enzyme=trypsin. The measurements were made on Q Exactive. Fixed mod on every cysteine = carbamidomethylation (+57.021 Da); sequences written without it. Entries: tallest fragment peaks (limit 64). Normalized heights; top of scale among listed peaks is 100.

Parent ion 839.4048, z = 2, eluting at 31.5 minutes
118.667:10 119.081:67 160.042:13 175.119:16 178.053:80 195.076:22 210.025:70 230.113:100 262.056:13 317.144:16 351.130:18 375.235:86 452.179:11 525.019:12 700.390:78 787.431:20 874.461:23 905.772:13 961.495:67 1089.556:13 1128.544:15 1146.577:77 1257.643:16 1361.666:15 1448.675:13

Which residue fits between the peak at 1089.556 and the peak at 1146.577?
Taking the difference yields 57.021, in agreement with glycine (G), residue mass 57.021.

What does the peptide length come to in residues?
Its length is 16 residues.

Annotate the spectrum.
175.119 = y1 | 230.113 = b2 | 317.144 = b3 | 375.235 = y3 | 787.431 = y7 | 874.461 = y8 | 961.495 = y9 | 1089.556 = y10 | 1146.577 = y11 | 1361.666 = y13

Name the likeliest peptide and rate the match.
1. TQSSQGQSSSPLDSLR (confidence 99%)

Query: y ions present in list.
y1, y3, y7, y8, y9, y10, y11 and y13.